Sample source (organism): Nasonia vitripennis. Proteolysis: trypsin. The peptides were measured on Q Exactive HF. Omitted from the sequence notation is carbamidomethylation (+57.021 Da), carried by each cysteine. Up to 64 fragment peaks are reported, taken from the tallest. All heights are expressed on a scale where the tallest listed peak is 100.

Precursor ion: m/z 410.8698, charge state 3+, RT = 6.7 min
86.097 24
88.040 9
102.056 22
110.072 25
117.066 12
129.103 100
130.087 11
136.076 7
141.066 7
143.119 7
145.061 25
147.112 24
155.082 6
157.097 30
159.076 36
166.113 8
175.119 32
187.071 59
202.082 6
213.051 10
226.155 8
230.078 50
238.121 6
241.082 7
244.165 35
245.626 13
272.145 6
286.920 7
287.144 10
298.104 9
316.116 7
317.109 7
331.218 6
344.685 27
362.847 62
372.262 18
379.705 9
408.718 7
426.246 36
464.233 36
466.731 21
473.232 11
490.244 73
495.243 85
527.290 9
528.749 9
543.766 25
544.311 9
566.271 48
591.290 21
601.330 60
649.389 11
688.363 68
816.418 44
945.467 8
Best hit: VGEEGASGGDKPK
Confidence: 99%
Alternative assignments: -
Formula: C50H83N15O21
Precursor mass error: -1.0 ppm
Backbone bonds with an ion: 10 of 12
Neutral mass: 1229.588 Da
Assigned peaks: 129.103 is a2+ | 688.363 is y7+ | 601.330 is y6+ | 187.071 is int(GE) | 230.078 is int(GGD) | 566.271 is y12++ | 816.418 is y9+ | 464.233 is y10-H2O++ | 159.076 is int(AS) | 244.165 is y2+ | 157.097 is b2+ | 344.685 is y7++ | 145.061 is int(SG) | 147.112 is y1+ | 102.056 is E immonium | 372.262 is y3+ | 117.066 is int(SG-CO) | 473.232 is y10++ | 130.087 is y1-NH3+ | 88.040 is D immonium | 544.311 is y5+ | 528.749 is y11-H2O++ | 298.104 is int(GEE-H2O) | 527.290 is y5-NH3+ | 945.467 is y10+ | 226.155 is y2-H2O+ | 317.109 is int(SGGD) | 316.116 is int(GEE) | 141.066 is int(AS-H2O) | 408.718 is y9++ | 202.082 is int(SGG)